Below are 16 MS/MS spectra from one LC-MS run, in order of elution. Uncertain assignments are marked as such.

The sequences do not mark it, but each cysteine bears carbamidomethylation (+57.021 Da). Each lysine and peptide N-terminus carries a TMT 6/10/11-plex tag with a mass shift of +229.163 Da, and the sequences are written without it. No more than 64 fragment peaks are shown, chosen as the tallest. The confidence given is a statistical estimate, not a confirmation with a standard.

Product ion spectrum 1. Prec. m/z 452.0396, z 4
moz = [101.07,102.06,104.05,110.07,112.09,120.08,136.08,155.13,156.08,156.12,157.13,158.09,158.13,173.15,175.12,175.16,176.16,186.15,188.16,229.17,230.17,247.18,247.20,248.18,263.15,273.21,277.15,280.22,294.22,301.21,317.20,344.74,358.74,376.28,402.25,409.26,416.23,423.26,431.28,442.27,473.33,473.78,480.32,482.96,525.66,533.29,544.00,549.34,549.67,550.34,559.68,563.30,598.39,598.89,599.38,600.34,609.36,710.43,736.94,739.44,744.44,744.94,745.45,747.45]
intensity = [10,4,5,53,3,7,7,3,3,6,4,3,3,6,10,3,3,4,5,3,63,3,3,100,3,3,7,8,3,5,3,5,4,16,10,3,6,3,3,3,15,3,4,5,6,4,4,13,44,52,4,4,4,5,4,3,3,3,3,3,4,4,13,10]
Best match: KEEEKPK isolated at M+1
Confidence: 0.75
What each peak is: {"imm E": 102.06, "cleaved tag": 230.17, "b1(2+)": 294.22, "b2(2+)": 358.74, "y1": 376.28, "b3(2+)": 423.26, "y2": 473.33, "y4(2+)": 480.32, "y6(2+)": 609.36}

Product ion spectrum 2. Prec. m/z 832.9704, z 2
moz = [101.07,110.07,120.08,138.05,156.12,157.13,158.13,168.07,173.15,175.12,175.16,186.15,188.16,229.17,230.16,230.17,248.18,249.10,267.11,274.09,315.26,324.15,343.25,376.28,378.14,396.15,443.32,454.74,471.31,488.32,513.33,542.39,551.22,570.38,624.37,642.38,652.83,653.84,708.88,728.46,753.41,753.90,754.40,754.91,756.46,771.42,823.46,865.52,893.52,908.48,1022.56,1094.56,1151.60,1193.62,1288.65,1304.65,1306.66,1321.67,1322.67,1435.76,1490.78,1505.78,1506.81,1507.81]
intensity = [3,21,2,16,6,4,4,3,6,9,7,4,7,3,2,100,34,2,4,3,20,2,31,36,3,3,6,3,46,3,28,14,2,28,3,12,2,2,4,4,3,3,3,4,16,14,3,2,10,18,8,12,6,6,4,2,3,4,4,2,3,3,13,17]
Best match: IQVWHEEHK isolated at M+1
Confidence: 0.99
What each peak is: {"imm Q": 101.07, "imm H": 110.07, "cleaved tag": 230.17, "int HE-H2O": 249.10, "int HE": 267.11, "a1": 315.26, "int WH": 324.15, "b1": 343.25, "y1": 376.28, "int HEE-H2O": 378.14, "int HEE": 396.15, "a2": 443.32, "y5(2+)": 454.74, "b2": 471.31, "y2": 513.33, "a3": 542.39, "b3": 570.38, "y3-H2O": 624.37, "y3": 642.38, "y8-NH3(2+)": 652.83, "a4": 728.46, "y4-H2O": 753.41, "b4": 756.46, "y4": 771.42, "precursor-H2O(2+)": 823.46, "a5": 865.52, "b5": 893.52, "y5": 908.48, "b6": 1022.56, "y6": 1094.56, "b7": 1151.60, "y7": 1193.62, "b8": 1288.65, "y8-NH3": 1304.65}

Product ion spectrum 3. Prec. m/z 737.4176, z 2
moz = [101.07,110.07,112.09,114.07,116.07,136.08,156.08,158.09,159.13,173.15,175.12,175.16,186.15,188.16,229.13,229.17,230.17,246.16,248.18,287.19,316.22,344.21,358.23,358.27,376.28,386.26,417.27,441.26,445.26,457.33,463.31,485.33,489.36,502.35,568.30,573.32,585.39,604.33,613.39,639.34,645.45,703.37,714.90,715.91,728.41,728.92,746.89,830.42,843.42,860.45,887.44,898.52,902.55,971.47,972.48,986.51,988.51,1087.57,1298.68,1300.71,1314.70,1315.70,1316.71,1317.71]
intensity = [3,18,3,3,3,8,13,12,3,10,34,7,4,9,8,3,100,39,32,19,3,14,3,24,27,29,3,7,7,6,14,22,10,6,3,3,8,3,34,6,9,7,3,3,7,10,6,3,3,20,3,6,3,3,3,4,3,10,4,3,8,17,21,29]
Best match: GVVQPTSISEAR isolated at M+1
Confidence: 0.99
What each peak is: {"imm Q": 101.07, "imm R-NH3": 112.09, "y1-NH3": 158.09, "y1": 175.12, "y2-NH3": 229.13, "cleaved tag": 230.17, "y2": 246.16, "b1": 287.19, "a2": 358.27, "b2": 386.26, "a3": 457.33, "b3": 485.33, "a4": 585.39, "b4": 613.39, "precursor-NH3(2+)": 728.41, "y8-NH3": 843.42, "y8": 860.45, "b7": 898.52, "y9-NH3": 971.47, "y9-NH3 iso1": 972.48, "y9": 988.51, "y10": 1087.57}

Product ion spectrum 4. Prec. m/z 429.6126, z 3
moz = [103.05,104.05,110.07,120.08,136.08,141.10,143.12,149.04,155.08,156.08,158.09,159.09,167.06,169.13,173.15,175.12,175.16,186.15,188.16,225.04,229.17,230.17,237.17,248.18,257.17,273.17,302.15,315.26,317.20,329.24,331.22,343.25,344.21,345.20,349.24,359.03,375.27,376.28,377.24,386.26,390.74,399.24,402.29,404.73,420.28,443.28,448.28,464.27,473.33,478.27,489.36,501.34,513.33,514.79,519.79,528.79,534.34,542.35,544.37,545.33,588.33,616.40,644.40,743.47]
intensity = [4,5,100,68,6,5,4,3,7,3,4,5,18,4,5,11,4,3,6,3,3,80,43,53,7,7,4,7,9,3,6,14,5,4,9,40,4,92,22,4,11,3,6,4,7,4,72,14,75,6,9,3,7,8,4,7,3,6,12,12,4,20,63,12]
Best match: FAPVVAPK
Confidence: 0.99
What each peak is: {"imm F": 120.08, "cleaved tag": 230.17, "y2(2+)": 237.17, "a1": 349.24, "y1": 376.28, "b1": 377.24, "y6(2+)": 420.28, "b2": 448.28, "y2": 473.33, "y3": 544.37, "b3": 545.33, "a4": 616.40, "b4": 644.40, "b5": 743.47}

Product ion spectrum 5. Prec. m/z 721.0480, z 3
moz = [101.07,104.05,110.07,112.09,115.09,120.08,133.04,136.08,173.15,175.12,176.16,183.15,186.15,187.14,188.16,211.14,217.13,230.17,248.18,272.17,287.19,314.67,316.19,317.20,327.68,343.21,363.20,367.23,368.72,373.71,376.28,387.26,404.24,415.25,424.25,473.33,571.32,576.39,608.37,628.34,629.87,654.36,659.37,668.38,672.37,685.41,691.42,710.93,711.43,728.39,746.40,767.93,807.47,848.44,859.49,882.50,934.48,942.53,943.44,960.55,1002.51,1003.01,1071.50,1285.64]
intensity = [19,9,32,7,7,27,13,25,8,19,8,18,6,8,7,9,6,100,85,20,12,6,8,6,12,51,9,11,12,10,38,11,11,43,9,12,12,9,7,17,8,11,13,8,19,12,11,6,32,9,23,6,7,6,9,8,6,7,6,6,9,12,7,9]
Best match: GQPFSITLQCN[Deamidated]GSLRPR
Confidence: 0.99
What each peak is: {"imm Q": 101.07, "imm R-NH3": 112.09, "imm F": 120.08, "imm C(cam)": 133.04, "y1": 175.12, "cleaved tag": 230.17, "y2": 272.17, "b1": 287.19, "y6(2+)": 343.21, "a2": 387.26, "b2": 415.25, "b4": 659.37, "y6-NH3": 668.38, "y6": 685.41, "b5-H2O": 728.39, "b5": 746.40, "b6": 859.49, "b7-H2O": 942.53, "y8-NH3": 943.44, "y9-NH3": 1071.50, "y11-NH3": 1285.64}

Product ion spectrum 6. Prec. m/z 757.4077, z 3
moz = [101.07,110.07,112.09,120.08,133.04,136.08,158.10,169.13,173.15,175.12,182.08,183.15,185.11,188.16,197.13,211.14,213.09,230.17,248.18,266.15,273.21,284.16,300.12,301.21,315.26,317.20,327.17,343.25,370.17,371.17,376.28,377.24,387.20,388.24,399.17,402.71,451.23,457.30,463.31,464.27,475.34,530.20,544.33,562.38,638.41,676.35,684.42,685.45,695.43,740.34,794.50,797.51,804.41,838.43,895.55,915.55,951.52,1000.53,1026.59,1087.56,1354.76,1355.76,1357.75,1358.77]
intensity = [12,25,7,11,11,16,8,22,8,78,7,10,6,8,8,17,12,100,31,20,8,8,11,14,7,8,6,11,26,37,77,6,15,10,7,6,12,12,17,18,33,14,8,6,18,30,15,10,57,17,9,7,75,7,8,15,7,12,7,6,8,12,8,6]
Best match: FSPDQPVSASETVGYVK isolated at M+1
Confidence: 0.99
What each peak is: {"imm Q": 101.07, "imm F": 120.08, "imm Y": 136.08, "cleaved tag": 230.17, "int PVS-H2O": 266.15, "int PVS": 284.16, "int SPD": 300.12, "y1": 376.28, "b1": 377.24, "b2": 464.27, "y2": 475.34, "y3": 638.41, "b4": 676.35, "y4": 695.43, "y5": 794.50, "b5": 804.41, "y6": 895.55, "b7": 1000.53, "b8": 1087.56}

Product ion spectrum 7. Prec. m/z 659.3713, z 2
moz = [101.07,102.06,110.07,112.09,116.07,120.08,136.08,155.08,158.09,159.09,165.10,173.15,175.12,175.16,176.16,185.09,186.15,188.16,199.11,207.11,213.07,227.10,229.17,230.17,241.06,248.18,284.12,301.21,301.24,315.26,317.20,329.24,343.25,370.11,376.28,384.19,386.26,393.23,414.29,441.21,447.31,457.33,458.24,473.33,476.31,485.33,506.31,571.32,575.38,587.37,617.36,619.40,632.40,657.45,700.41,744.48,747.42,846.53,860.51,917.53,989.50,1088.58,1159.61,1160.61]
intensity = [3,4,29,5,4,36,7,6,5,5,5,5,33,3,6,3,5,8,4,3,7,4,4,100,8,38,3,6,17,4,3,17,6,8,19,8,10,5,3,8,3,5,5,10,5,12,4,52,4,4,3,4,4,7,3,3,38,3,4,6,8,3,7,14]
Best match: VGVFDIGPER
Confidence: 0.99
What each peak is: {"imm E": 102.06, "imm R-NH3": 112.09, "imm F": 120.08, "int GP": 155.08, "y1-NH3": 158.09, "y1": 175.12, "int PE-CO": 199.11, "int PE": 227.10, "cleaved tag": 230.17, "int GPE": 284.12, "a1": 301.24, "b1": 329.24, "y3-NH3": 384.19, "b2": 386.26, "y4-NH3": 441.21, "a3": 457.33, "y4": 458.24, "b3": 485.33, "y5": 571.32, "b4": 632.40, "b5": 747.42, "b6": 860.51, "b7": 917.53, "y9": 989.50}

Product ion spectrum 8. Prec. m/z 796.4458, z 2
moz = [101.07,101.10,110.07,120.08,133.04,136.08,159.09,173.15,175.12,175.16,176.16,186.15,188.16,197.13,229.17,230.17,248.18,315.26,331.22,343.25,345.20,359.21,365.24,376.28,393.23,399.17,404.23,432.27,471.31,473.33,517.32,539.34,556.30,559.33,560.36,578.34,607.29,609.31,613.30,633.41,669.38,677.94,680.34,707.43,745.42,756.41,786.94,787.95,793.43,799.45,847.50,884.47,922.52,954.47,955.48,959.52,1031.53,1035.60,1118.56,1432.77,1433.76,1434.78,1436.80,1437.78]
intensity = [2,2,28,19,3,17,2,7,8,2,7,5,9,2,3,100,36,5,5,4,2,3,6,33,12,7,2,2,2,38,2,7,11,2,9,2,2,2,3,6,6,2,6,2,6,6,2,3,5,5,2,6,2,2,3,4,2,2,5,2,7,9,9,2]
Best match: YYLSQFSPK isolated at M+1
Confidence: 0.99
What each peak is: {"imm Q": 101.07, "imm F": 120.08, "imm Y": 136.08, "cleaved tag": 230.17, "a1": 365.24, "y1": 376.28, "b1": 393.23, "y2": 473.33, "b2": 556.30, "y3": 560.36, "b3": 669.38, "y4": 707.43, "b4": 756.41, "precursor-H2O(2+)": 786.94, "b5": 884.47, "y6": 922.52, "b6": 1031.53, "y7": 1035.60, "b7": 1118.56}

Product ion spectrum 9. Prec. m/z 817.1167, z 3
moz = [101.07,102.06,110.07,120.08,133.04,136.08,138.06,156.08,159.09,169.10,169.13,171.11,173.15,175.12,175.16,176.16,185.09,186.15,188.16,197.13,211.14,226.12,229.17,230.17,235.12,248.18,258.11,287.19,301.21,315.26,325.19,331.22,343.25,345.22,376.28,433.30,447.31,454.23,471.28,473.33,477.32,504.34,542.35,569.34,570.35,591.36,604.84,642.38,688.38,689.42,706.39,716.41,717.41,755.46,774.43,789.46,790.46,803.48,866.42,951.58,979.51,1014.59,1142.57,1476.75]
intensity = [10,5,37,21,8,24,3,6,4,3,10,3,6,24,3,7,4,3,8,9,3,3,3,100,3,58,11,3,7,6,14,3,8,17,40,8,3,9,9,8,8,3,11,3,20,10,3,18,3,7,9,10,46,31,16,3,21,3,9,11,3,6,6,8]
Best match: AAVGNLPVQEVYLCN[Deamidated]NTK
Confidence: 0.90
What each peak is: {"imm Q": 101.07, "imm E": 102.06, "imm C(cam)": 133.04, "imm Y": 136.08, "cleaved tag": 230.17, "b1": 301.21, "int NLP": 325.19, "y1": 376.28, "int PVQE": 454.23, "y2": 477.32, "y3": 591.36, "b5": 642.38, "y4-H2O": 688.38, "y4": 706.39, "b6": 755.46, "y5": 866.42, "b8": 951.58, "y6": 979.51, "y7": 1142.57}

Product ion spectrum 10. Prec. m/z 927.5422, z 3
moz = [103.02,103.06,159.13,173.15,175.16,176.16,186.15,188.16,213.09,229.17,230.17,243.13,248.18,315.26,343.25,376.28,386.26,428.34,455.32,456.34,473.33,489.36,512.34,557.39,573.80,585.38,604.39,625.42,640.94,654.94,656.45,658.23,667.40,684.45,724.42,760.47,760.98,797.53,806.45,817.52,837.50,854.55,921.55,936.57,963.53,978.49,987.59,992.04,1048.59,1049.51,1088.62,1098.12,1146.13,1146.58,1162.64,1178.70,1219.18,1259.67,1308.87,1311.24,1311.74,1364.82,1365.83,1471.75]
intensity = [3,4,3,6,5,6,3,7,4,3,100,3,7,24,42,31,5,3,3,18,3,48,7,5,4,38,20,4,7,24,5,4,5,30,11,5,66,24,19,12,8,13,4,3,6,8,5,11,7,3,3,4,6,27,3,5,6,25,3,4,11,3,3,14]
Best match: IIEVLGPKPDLPAGDSDDIK isolated at M+1
Confidence: 0.99
What each peak is: {"int PD": 213.09, "cleaved tag": 230.17, "int IE": 243.13, "a1": 315.26, "b1": 343.25, "y1": 376.28, "a2": 428.34, "int PK": 455.32, "b2": 456.34, "y2": 489.36, "int GPK": 512.34, "a3": 557.39, "y9(2+)": 573.80, "b3": 585.38, "y3": 604.39, "int LGPK": 625.42, "b8(2+)": 654.94, "a4": 656.45, "int PKPD": 667.40, "b4": 684.45, "b10(2+)": 760.98, "b5": 797.53, "y5": 806.45, "b11(2+)": 817.52, "b6": 854.55, "y14(2+)": 963.53, "y7": 978.49, "b15(2+)": 987.59, "y15(2+)": 992.04, "y16(2+)": 1048.59, "b17(2+)": 1088.62, "y17(2+)": 1098.12, "b18(2+)": 1146.13, "y9": 1146.58, "y18(2+)": 1162.64, "y19(2+)": 1219.18, "y10": 1259.67, "b8": 1308.87, "y12": 1471.75}

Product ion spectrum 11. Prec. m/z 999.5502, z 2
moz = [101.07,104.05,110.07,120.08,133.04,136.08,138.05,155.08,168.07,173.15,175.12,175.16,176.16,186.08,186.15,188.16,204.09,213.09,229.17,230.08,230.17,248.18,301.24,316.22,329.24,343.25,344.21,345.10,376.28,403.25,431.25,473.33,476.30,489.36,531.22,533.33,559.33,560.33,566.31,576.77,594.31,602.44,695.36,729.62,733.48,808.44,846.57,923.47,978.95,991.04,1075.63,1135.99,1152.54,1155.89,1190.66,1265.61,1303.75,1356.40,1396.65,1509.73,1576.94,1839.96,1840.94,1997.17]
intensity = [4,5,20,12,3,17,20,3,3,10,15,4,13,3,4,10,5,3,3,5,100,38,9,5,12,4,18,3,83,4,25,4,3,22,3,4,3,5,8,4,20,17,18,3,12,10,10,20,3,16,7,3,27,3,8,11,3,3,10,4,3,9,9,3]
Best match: NSYTLDNDIMLIK
Confidence: 0.99
What each peak is: {"imm M": 104.05, "imm Y": 136.08, "int DN": 230.08, "cleaved tag": 230.17, "a1": 316.22, "b1": 344.21, "int DND": 345.10, "y1": 376.28, "a2": 403.25, "b2": 431.25, "y2": 489.36, "a3": 566.31, "b3": 594.31, "y3": 602.44, "b4": 695.36, "y4": 733.48, "b5": 808.44, "y5": 846.57, "b6": 923.47, "precursor-NH3(2+)": 991.04, "y7": 1075.63, "b8": 1152.54, "y8": 1190.66, "b9": 1265.61, "y9": 1303.75, "b10": 1396.65, "b11": 1509.73}

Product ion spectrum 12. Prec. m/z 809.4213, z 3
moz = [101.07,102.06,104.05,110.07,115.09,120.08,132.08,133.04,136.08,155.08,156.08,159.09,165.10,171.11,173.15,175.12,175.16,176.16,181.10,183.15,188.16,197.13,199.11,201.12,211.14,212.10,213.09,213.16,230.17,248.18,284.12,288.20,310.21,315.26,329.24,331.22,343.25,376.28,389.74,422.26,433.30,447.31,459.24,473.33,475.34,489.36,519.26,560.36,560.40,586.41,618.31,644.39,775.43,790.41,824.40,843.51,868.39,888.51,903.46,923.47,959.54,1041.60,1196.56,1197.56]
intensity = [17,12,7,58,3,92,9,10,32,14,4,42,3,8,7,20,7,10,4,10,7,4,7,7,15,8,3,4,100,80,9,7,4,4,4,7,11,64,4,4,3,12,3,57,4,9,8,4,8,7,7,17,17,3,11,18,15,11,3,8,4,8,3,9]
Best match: SSDFSDITNWPTPGELAK isolated at M+3
Confidence: 0.60
Close rivals: SSDFSDITN[Deamidated]WPTPGELAK isolated at M+2, 0.15
Deamidation and a 13C precursor both add about 1 Da.
What each peak is, assuming the first: {"imm E": 102.06, "imm F": 120.08, "imm W": 159.09, "cleaved tag": 230.17, "int PGE": 284.12, "y1": 376.28, "y6(2+)": 422.26, "y2": 447.31, "b3": 519.26, "y3": 560.40, "y6": 843.51, "b6": 868.39, "y8": 1041.60, "b9": 1196.56, "b9 iso1": 1197.56}

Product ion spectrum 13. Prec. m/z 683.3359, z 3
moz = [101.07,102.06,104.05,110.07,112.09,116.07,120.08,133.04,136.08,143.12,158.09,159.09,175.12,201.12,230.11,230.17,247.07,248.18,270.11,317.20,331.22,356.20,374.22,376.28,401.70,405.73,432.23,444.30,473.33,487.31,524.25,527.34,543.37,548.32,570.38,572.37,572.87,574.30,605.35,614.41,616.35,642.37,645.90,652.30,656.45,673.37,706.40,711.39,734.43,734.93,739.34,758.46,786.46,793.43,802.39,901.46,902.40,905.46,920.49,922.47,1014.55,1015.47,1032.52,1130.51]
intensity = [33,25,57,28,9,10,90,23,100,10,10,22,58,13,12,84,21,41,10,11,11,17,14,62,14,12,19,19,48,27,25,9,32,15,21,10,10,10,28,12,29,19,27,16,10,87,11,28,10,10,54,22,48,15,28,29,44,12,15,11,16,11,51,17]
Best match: SGLEGLMDLYSQGYER isolated at M+1
Confidence: 0.99
What each peak is: {"imm Q": 101.07, "imm E": 102.06, "imm M": 104.05, "imm R-NH3": 112.09, "imm Y": 136.08, "y1-NH3": 158.09, "y1": 175.12, "cleaved tag": 230.17, "b1": 317.20, "b2": 374.22, "b3": 487.31, "y4": 524.25, "b4": 616.35, "y5": 652.30, "b5": 673.37, "y6": 739.34, "a6": 758.46, "b6": 786.46, "y7": 902.40, "b8": 1032.52, "y9": 1130.51}

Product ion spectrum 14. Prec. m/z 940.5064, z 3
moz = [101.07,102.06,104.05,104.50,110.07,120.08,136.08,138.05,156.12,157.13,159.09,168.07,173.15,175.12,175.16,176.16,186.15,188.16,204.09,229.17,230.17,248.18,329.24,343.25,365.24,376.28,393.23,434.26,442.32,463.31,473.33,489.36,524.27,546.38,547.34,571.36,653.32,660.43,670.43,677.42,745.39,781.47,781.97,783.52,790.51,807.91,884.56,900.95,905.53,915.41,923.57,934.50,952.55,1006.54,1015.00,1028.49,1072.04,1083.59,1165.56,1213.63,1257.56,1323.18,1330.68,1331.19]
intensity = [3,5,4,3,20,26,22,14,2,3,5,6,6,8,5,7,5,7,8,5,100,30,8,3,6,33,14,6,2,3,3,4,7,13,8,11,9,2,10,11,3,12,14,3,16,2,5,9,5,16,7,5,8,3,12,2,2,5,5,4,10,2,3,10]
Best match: YMEFDLNDKGEIDIMGLK isolated at M+1
Confidence: 0.99
What each peak is: {"imm E": 102.06, "imm M": 104.05, "imm F": 120.08, "imm Y": 136.08, "cleaved tag": 230.17, "a1": 365.24, "y1": 376.28, "b1": 393.23, "y2": 489.36, "b2": 524.27, "y3": 546.38, "b3": 653.32, "y4": 677.42, "y10(2+)": 781.47, "y10(2+) iso1": 781.97, "y5": 790.51, "b9(2+)": 807.91, "b11(2+)": 900.95, "y6": 905.53, "b5": 915.41, "precursor-NH3(3+)": 934.50, "y13(2+)": 952.55, "b13(2+)": 1015.00, "b6": 1028.49, "y15(2+)": 1083.59, "b16(2+)": 1165.56, "y17(2+)": 1213.63, "b8": 1257.56}

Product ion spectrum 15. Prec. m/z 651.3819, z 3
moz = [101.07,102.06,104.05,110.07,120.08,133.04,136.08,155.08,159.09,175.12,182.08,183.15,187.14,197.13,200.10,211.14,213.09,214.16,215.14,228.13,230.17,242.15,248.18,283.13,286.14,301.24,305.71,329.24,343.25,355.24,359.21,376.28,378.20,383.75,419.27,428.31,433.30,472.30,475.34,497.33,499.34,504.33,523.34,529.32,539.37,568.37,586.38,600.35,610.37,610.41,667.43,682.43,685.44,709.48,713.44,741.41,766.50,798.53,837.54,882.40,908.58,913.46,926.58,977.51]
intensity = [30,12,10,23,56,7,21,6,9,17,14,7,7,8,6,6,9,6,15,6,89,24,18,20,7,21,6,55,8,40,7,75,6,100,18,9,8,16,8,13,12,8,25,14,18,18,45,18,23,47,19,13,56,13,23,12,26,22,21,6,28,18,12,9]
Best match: VVASVLQLGN[Deamidated]MSFK
Confidence: 0.98
What each peak is: {"imm Q": 101.07, "imm M": 104.05, "imm F": 120.08, "cleaved tag": 230.17, "int LGN[Deamidated]": 286.14, "a1": 301.24, "b1": 329.24, "y1": 376.28, "b2": 428.31, "b3": 499.34, "y2": 523.34, "b4-H2O": 568.37, "b4": 586.38, "y3": 610.37, "b5-H2O": 667.43, "b5": 685.44, "y4": 741.41, "b6": 798.53, "b7-H2O": 908.58, "y6": 913.46, "b7": 926.58}

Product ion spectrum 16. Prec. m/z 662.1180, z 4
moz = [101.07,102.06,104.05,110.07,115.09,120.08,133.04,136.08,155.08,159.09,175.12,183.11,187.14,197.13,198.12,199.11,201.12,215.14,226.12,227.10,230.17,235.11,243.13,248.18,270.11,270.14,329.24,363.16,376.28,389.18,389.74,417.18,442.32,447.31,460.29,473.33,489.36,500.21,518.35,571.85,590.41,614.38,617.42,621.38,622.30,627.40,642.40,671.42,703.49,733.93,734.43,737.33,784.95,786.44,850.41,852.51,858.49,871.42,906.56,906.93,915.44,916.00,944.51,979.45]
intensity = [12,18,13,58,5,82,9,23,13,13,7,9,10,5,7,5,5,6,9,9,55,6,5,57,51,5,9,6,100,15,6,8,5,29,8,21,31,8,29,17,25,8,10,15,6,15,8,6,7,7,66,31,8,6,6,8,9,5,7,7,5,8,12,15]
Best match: YNN[Deamidated]DLELEDAIHTAILTLK
Confidence: 0.60
Close rivals: YN[Deamidated]NDLELEDAIHTAILTLK, 0.40
These differ only in where the modification sits.
What each peak is, assuming the first: {"imm E": 102.06, "imm H": 110.07, "imm Y": 136.08, "cleaved tag": 230.17, "y1": 376.28, "y2": 489.36, "y3": 590.41, "b3": 622.30, "y4": 703.49, "b4": 737.33, "b5": 850.41, "b13-NH3(2+)": 871.42, "b14-NH3(2+)": 906.93, "b14(2+)": 915.44, "b6": 979.45}

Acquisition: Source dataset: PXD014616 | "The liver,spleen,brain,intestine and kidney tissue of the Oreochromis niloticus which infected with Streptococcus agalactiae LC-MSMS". Taxon: Oreochromis niloticus niloticus. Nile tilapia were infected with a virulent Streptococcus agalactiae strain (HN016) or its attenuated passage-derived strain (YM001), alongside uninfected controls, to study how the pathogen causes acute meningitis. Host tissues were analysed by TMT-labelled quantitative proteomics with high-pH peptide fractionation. Tissue lysis in urea/SDS, reduction, alkylation, trypsin digestion, TMT labelling, pooling, high-pH reversed-phase fractionation, then nanoLC C18 with Q Exactive MS/MS (m/z 350-1300). Sample details: fraction: 10. Proteolytic enzyme: trypsin. Spectra were recorded on Q Exactive using HCD fragmentation.